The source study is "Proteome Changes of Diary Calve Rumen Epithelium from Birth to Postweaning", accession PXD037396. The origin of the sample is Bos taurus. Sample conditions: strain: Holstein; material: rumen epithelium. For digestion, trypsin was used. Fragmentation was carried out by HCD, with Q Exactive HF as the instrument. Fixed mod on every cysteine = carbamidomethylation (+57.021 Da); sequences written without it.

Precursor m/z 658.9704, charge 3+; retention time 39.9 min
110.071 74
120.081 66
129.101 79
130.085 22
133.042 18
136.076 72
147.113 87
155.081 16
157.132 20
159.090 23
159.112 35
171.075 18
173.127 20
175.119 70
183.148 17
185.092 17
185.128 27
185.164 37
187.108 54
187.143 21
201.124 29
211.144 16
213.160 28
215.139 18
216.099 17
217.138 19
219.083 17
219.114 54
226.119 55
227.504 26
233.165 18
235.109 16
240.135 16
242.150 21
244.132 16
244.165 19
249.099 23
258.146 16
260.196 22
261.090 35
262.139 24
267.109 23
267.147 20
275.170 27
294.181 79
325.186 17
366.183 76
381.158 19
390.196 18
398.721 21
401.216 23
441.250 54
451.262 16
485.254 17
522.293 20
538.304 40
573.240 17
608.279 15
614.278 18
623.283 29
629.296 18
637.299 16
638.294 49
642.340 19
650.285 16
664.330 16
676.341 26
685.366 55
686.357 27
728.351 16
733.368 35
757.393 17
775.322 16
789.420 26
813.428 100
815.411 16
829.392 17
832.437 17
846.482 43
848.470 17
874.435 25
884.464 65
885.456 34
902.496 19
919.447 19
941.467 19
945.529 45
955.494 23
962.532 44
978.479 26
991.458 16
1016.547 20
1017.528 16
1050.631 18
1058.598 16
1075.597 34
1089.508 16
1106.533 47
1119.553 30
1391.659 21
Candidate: VSCTHFQCAAGAFSYLR
Probability: 0.99
Formula: C86H127N25O25S2
Matched intensity: 24%
Bond coverage: 8 of 16
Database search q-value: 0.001
Protein match: Tyrosine-protein phosphatase non-receptor type 23 (PTPN23, E1BIU7)
Location: 142-158
Protein's organism: Bos taurus
Peaks accounted for:
  110.071 imm. H
  120.081 imm. F
  133.042 imm. C(cam)
  136.076 imm. Y
  159.112 a2
  175.119 y1
  187.108 b2
  451.262 y3
  538.304 y4
  573.240 b10-NH3²⁺
  685.366 y5
  813.428 y7
  884.464 y8
  955.494 y9